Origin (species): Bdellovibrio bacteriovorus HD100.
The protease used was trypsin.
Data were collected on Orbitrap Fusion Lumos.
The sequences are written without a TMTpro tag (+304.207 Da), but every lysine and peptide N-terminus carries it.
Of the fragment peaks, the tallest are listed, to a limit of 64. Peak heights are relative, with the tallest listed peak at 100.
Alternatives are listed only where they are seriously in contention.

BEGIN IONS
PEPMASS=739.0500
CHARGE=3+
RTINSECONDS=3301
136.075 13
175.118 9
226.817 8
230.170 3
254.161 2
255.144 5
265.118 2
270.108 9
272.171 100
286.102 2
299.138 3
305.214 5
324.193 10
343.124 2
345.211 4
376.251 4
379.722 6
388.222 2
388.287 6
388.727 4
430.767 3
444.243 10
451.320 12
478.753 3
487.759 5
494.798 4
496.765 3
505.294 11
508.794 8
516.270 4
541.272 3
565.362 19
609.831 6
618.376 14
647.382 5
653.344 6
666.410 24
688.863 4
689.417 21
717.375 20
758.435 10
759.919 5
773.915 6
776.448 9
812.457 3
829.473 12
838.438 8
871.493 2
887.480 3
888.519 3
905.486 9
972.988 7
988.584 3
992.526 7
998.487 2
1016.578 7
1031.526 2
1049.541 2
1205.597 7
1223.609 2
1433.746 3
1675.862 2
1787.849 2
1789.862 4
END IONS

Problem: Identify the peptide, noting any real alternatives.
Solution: AELASESGSSYYTNK
Reliability: near certain
Not ruled out: none found

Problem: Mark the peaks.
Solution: 666.410 y3, 689.417 b4, 565.362 y2, 618.376 b3, 136.075 Y immonium, 829.473 y4, 451.320 y1, 505.294 b2, 758.435 b5-H2O, 776.448 b5, 905.486 b6, 1205.597 b10-H2O, 992.526 b7, 305.214 cleaved tag, 376.251 b1, 887.480 b6-H2O, 1031.526 b8-H2O, 1049.541 b8, 1223.609 b10